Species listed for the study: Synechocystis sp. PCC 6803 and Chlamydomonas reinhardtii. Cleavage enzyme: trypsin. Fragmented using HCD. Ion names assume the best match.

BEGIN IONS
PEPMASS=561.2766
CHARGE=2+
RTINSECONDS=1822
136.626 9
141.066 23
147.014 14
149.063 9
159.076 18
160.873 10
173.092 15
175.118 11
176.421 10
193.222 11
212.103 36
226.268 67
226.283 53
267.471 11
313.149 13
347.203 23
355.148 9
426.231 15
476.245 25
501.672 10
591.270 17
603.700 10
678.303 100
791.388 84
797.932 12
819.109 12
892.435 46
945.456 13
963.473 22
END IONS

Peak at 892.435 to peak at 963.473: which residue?
The gap is 71.038, which matches alanine (A), residue mass 71.037.

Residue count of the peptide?
Length: 11 residues.

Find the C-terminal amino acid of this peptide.
Arginine [R].

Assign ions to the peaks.
175.118: y1, 347.203: y3, 476.245: y4, 591.270: y5, 678.303: y6, 791.388: y7, 892.435: y8, 963.473: y9, 159.076: b2, 945.456: y9-H2O, 141.066: b2-H2O, 212.103: b3-H2O, 313.149: b4-H2O, 426.231: b5-H2O, 173.092: internal TA

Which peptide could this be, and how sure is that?
GTATLSDEATR
Confidence: 0.99

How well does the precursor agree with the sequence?
m/z calculated: 561.2753. Resulting error: +2.3 ppm.